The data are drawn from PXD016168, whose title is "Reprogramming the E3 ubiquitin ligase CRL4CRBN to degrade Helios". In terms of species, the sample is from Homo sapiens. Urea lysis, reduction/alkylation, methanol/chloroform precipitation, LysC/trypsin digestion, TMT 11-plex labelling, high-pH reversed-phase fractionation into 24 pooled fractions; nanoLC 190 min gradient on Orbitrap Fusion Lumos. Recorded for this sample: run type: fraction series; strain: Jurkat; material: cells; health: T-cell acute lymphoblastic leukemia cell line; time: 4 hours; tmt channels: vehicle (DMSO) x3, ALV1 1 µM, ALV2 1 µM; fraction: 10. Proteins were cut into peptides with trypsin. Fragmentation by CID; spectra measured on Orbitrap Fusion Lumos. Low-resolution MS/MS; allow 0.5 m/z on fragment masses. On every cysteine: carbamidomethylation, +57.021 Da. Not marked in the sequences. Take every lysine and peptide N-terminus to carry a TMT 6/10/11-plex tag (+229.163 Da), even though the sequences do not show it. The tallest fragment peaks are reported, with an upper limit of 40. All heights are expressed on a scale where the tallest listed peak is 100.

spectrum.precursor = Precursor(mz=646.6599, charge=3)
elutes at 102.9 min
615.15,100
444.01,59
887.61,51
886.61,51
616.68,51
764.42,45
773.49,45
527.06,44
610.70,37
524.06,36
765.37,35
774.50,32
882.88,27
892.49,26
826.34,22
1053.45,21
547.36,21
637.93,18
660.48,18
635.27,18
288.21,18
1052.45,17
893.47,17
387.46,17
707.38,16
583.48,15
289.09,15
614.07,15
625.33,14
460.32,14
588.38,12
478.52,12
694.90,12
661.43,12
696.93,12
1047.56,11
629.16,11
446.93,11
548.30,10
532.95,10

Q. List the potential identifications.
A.
1. TSLELLCQGCSGDIR - near certain, 99%

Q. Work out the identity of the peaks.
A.
- 444.01: b6++
- 886.61: b6+
- 616.68: b9++
- 764.42: y7+
- 773.49: b5+
- 527.06: y9++
- 524.06: b7++
- 882.88: b14++
- 892.49: y8+
- 826.34: b13++
- 547.36: y5+
- 660.48: b4+
- 288.21: y2+
- 1052.45: y9+
- 893.47: y8+ isotope
- 387.46: b5++
- 707.38: y6+
- 583.48: y10++
- 460.32: y4+
- 446.93: y8++

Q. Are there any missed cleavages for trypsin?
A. Missed cleavages: none.

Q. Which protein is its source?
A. Cell cycle checkpoint protein RAD17 (RAD17, O75943), residues 320 to 334.

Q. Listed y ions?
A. y2, y4, y5, y6, y7, y8, y9 and y10.

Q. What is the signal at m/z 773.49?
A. At m/z 773.49 the ion is b5+, which denotes the first 5 residues (TSLEL), charge 1+.